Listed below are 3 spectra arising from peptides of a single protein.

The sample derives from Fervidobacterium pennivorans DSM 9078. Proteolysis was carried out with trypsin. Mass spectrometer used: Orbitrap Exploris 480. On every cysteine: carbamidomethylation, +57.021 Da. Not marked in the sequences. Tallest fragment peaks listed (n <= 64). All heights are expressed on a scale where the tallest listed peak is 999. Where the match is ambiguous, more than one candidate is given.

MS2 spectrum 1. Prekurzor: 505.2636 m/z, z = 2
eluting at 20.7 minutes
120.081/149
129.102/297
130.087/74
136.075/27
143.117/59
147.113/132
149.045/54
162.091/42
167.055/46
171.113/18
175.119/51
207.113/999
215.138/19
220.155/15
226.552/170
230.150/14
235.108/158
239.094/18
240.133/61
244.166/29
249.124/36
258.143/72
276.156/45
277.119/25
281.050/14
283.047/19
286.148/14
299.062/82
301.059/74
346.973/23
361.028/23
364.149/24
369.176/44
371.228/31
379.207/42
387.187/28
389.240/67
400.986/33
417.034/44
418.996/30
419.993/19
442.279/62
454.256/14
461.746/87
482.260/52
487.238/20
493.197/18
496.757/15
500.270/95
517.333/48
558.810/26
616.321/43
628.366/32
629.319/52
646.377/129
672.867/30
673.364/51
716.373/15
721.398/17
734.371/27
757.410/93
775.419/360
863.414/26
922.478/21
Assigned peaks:
- 147.113: y1
- 276.156: y2
- 389.240: y3
- 517.333: y4
- 646.377: y5
- 775.419: y6
- 461.746: y7^2
- 235.108: b2
- 364.149: b3
- 493.197: b4
- 734.371: b6
- 863.414: b7
- 129.102: y1-H2O
- 130.087: y1-NH3
- 258.143: y2-H2O
- 371.228: y3-H2O
- 628.366: y5-H2O
- 757.410: y6-H2O
- 379.207: y6-H2O^2
- 207.113: a2
- 249.124: int FE-CO
- 277.119: int FE
- 369.176: int EEK-H2O
- 387.187: int EEK
- 500.270: int EEKI
- 120.081: Imm-F
Suggested sequence: SFEEKIEK - high, 99%

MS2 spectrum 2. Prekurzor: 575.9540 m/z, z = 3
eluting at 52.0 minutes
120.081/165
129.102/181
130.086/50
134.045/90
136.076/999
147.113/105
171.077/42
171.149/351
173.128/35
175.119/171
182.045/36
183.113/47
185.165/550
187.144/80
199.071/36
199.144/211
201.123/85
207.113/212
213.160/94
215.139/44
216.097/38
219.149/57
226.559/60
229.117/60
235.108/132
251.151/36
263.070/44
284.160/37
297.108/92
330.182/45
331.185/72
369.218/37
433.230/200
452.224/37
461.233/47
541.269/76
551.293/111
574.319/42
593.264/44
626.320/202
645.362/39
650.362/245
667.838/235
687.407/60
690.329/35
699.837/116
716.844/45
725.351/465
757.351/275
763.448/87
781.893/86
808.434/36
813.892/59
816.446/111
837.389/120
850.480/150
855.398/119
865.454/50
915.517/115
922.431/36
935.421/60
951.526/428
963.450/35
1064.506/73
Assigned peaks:
- 175.119: y1
- 865.454: y6
- 433.230: y6^2
- 541.269: y8^2
- 626.320: y10^2
- 699.837: y11^2
- 757.351: y12^2
- 813.892: y13^2
- 213.160: b2
- 963.450: y7-NH3
- 1064.506: y8-NH3
- 667.838: y11-CH4SO^2
- 725.351: y12-CH4SO^2
- 781.893: y13-CH4SO^2
- 185.165: a2
- 136.076: Imm-Y
Suggested sequence: VIDM(+15.99)GITDYEELRR - high, 99%

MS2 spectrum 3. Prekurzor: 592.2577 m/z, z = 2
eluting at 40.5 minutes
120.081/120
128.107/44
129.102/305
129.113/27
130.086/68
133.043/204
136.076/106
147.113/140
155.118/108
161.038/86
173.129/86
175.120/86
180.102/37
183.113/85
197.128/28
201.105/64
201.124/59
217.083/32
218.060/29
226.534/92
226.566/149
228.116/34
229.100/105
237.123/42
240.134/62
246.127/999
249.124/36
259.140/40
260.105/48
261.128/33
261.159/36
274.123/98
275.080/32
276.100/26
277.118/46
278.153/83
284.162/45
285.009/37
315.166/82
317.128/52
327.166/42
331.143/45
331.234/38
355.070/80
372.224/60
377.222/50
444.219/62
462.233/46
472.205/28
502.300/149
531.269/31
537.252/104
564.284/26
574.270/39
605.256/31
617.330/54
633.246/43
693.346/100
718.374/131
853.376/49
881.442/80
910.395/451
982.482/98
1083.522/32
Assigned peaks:
- 147.113: y1
- 278.153: y2
- 377.222: y3
- 537.252: y4
- 693.346: y6
- 853.376: y7
- 910.395: y8
- 274.123: b2
- 331.143: b3
- 129.102: y1-H2O
- 130.086: y1-NH3
- 261.128: y2-NH3
- 133.043: a1
- 246.127: a2
- 218.060: int GC
- 260.105: int VC
- 275.080: int GCG
- 317.128: int CGV
Suggested sequence: CIGCGVCVMK - high, 99%

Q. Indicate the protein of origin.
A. Thioredoxin reductase (Ferpe_0870, H9UBU1).

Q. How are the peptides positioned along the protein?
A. SFEEKIEK (327-334), CIGCGVCVMK (422-431), VIDMGITDYEELRR (533-546).

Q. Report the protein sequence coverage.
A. 32 of 618 amino acid residues (5%).